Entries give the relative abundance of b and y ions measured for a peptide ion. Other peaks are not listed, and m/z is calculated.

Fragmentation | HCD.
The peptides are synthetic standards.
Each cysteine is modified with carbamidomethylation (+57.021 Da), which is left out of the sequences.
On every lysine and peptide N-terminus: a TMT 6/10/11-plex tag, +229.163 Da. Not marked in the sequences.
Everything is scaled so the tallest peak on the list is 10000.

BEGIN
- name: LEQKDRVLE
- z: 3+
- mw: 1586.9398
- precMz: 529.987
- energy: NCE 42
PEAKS
mass=148.0604, height=1600 y1
mass=261.1445, height=1700 y2
mass=343.2543, height=3201 b1
mass=472.2969, height=4500 b2
mass=479.3103, height=3601 b4(2+)
mass=494.8031, height=500 y6(2+)
mass=516.3140, height=7402 y4
mass=536.8238, height=10000 b5(2+)
mass=558.8323, height=2000 y7(2+)
mass=600.3555, height=1700 b3
mass=614.8743, height=500 b6(2+)
mass=623.3536, height=1899 y8(2+)
mass=631.3409, height=700 y5
mass=1072.6403, height=300 b5
mass=1245.7001, height=300 y8
END

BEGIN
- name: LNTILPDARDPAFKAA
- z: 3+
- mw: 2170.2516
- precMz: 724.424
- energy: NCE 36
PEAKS
mass=343.2543, height=600 b1
mass=417.2578, height=100 y6(2+)
mass=457.2972, height=300 b2
mass=518.3500, height=300 y3
mass=552.8218, height=300 y8(2+)
mass=558.3448, height=700 b3
mass=588.3403, height=10000 y9(2+)
mass=612.3691, height=300 b9(2+)
mass=665.4184, height=300 y4
mass=669.8826, height=1500 b10(2+)
mass=671.4290, height=1200 b4
mass=694.3802, height=200 y11(2+)
mass=736.4555, height=200 y5
mass=750.9222, height=200 y12(2+)
mass=784.5130, height=1200 b5
mass=807.4643, height=100 y13(2+)
mass=833.5082, height=1400 y6
mass=857.9881, height=100 y14(2+)
mass=915.0096, height=400 y15(2+)
mass=948.5352, height=200 y7
mass=996.5927, height=2000 b7
END

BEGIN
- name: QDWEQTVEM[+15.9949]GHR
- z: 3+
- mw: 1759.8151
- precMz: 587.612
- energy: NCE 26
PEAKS
mass=175.1190, height=2100 y1
mass=258.6210, height=700 y4(2+)
mass=312.1779, height=700 y2
mass=323.1423, height=1400 y5(2+)
mass=358.2288, height=600 b1
mass=369.1993, height=2300 y3
mass=372.6765, height=2300 y6(2+)
mass=423.2003, height=2400 y7(2+)
mass=473.2557, height=4700 b2
mass=487.2296, height=2000 y8(2+)
mass=516.2347, height=2900 y4
mass=551.7509, height=400 y9(2+)
mass=644.7906, height=400 y10(2+)
mass=645.2773, height=10000 y5
mass=659.3350, height=8701 b3
mass=744.3458, height=4900 y6
mass=788.3776, height=8501 b4
mass=793.8589, height=500 b11(2+)
mass=845.3934, height=5098 y7
mass=916.4362, height=3401 b5
mass=973.4520, height=1899 y8
mass=1017.4839, height=1700 b6
mass=1102.4946, height=200 y9
mass=1116.5522, height=400 b7
mass=1245.5948, height=200 b8
END

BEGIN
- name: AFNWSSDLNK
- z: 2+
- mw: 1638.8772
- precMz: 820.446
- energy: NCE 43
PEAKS
mass=301.2073, height=10000 b1
mass=376.2757, height=4299 y1
mass=448.2757, height=4900 b2
mass=490.3187, height=3401 y2
mass=562.3187, height=7300 b3
mass=603.4027, height=4600 y3
mass=718.4297, height=1100 y4
mass=748.3979, height=1899 b4
mass=805.4617, height=1600 y5
mass=835.4300, height=1000 b5
mass=892.4937, height=1600 y6
mass=922.4620, height=400 b6
mass=1037.4890, height=2900 b7
mass=1078.5730, height=700 y7
mass=1150.5730, height=400 b8
mass=1192.6160, height=500 y8
mass=1264.6160, height=300 b9
END

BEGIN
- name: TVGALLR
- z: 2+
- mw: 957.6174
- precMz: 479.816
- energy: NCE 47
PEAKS
mass=175.1190, height=10000 y1
mass=288.2030, height=700 y2
mass=331.2179, height=2700 b1
mass=401.2871, height=300 y3
mass=430.2863, height=1500 b2
mass=472.3242, height=300 y4
mass=487.3078, height=7598 b3
mass=529.3456, height=1300 y5
mass=558.3448, height=9199 b4
mass=628.4141, height=700 y6
mass=671.4290, height=1400 b5
END

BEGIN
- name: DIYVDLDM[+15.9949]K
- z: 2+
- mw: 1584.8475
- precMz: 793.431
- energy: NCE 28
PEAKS
mass=345.1971, height=7998 b1
mass=376.2757, height=2400 y1
mass=458.2812, height=6499 b2
mass=523.3112, height=10000 y2
mass=621.3445, height=5698 b3
mass=638.3381, height=1100 y3
mass=720.4130, height=4299 b4
mass=751.4221, height=5601 y4
mass=835.4399, height=9502 b5
mass=866.4491, height=2200 y5
mass=948.5240, height=1100 b6
mass=965.5175, height=1400 y6
mass=1063.5509, height=7002 b7
mass=1128.5808, height=1500 y7
mass=1241.6649, height=700 y8
END

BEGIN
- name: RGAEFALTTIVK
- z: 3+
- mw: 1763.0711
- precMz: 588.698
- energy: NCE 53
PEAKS
mass=193.6393, height=300 b1(2+)
mass=222.1500, height=500 b2(2+)
mass=257.6686, height=600 b3(2+)
mass=322.1899, height=10000 b4(2+)
mass=376.2757, height=6299 y1
mass=386.2713, height=1200 b1
mass=395.7241, height=3000 b5(2+)
mass=431.2426, height=1899 b6(2+)
mass=443.2928, height=300 b2
mass=475.3441, height=4500 y2
mass=487.7847, height=300 b7(2+)
mass=514.3299, height=600 b3
mass=588.4282, height=700 y3
mass=643.3725, height=3000 b4
mass=689.4759, height=300 y4
mass=790.4409, height=1400 b5
mass=861.4780, height=800 b6
mass=974.5621, height=100 b7
END

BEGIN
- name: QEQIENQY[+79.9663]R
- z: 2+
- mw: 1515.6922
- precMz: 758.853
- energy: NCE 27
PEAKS
mass=175.1190, height=7100 y1
mass=358.2288, height=9702 b1
mass=418.1486, height=2200 y2
mass=487.2714, height=9600 b2
mass=546.2072, height=2200 y3
mass=615.3300, height=5601 b3
mass=660.2501, height=8999 y4
mass=728.4140, height=7402 b4
mass=789.2927, height=4299 y5
mass=857.4566, height=10000 b5
mass=902.3768, height=2300 y6
mass=971.4995, height=2100 b6
mass=1030.4353, height=2400 y7
mass=1099.5581, height=2200 b7
mass=1159.4779, height=2100 y8
mass=1342.5878, height=1300 b8
END

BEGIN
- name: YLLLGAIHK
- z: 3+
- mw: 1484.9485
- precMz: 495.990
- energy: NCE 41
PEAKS
mass=257.1710, height=8101 y2(2+)
mass=313.7130, height=300 y3(2+)
mass=376.2757, height=9600 y1
mass=377.7423, height=100 y5(2+)
mass=393.2336, height=4299 b1
mass=506.3176, height=8101 b2
mass=513.3347, height=7500 y2
mass=619.4017, height=10000 b3
mass=626.4187, height=900 y3
mass=697.4558, height=200 y4
mass=732.4857, height=2700 b4
mass=754.4773, height=1100 y5
mass=789.5072, height=7798 b5
mass=860.5443, height=2800 b6
mass=867.5613, height=400 y6
mass=973.6284, height=100 b7
END

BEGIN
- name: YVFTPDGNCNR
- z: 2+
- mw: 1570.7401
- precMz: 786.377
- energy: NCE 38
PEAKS
mass=175.1190, height=1500 y1
mass=289.1619, height=500 y2
mass=393.2336, height=5801 b1
mass=449.1925, height=300 y3
mass=492.3019, height=3899 b2
mass=563.2355, height=200 y4
mass=620.2569, height=10000 y5
mass=639.3704, height=2800 b3
mass=735.2839, height=600 y6
mass=740.4180, height=2600 b4
mass=832.3366, height=1600 y7
mass=933.3843, height=500 y8
mass=952.4977, height=1100 b6
mass=1009.5192, height=200 b7
mass=1080.4528, height=1300 y9
mass=1123.5621, height=100 b8
mass=1179.5211, height=1100 y10
mass=1397.6357, height=200 b10
END

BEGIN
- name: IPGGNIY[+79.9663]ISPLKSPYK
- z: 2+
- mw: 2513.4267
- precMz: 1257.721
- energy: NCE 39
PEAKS
mass=343.2543, height=10000 b1
mass=376.2757, height=2200 y1
mass=440.3070, height=300 b2
mass=497.3285, height=500 b3
mass=539.3391, height=400 y2
mass=554.3500, height=500 b4
mass=636.3918, height=4099 y3
mass=668.3929, height=1400 b5
mass=689.4290, height=400 y8(2+)
mass=723.4238, height=2900 y4
mass=745.9709, height=200 y9(2+)
mass=781.4769, height=800 b6
mass=896.5123, height=200 b12(2+)
mass=924.0278, height=200 y11(2+)
mass=1009.5601, height=200 y13(2+)
mass=1024.5066, height=500 b7
mass=1080.6818, height=800 y5
mass=1086.5972, height=1300 y15(2+)
mass=1137.5907, height=200 b8
mass=1193.7659, height=100 y6
mass=1224.6227, height=100 b9
mass=1290.8186, height=1400 y7
mass=1377.8506, height=1000 y8
mass=1490.9347, height=200 y9
END

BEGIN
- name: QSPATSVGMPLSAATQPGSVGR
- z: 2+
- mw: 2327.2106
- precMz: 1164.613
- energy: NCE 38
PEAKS
mass=175.1190, height=1600 y1
mass=232.1404, height=800 y2
mass=331.2088, height=400 y3
mass=358.2288, height=10000 b1
mass=418.2408, height=300 y4
mass=445.2608, height=8599 b2
mass=475.2623, height=500 y5
mass=572.3151, height=5601 y6
mass=613.3507, height=2400 b4
mass=700.3737, height=800 y7
mass=714.3984, height=2300 b5
mass=801.4213, height=4800 y8
mass=872.4584, height=1801 y9
mass=900.4988, height=2000 b7
mass=943.4955, height=1000 y10
mass=957.5203, height=3401 b8
mass=1030.5276, height=1500 y11
mass=1088.5608, height=3301 b9
mass=1143.6117, height=400 y12
mass=1240.6644, height=5698 y13
mass=1371.7050, height=700 y14
mass=1385.7296, height=400 b12
mass=1428.7263, height=2800 y15
mass=1456.7667, height=300 b13
mass=1527.8038, height=800 b14
mass=1614.8268, height=800 y17
mass=1715.8745, height=600 y18
mass=1883.9644, height=800 y20
mass=1970.9965, height=400 y21
END

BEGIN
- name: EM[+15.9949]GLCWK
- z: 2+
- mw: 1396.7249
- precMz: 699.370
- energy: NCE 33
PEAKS
mass=359.2128, height=10000 b1
mass=376.2757, height=7002 y1
mass=506.2482, height=1700 b2
mass=562.3550, height=4399 y2
mass=563.2697, height=700 b3
mass=676.3537, height=1899 b4
mass=722.3857, height=5601 y3
mass=835.4698, height=1000 y4
mass=836.3844, height=1000 b5
mass=892.4912, height=3701 y5
mass=1022.4637, height=600 b6
mass=1039.5266, height=1000 y6
END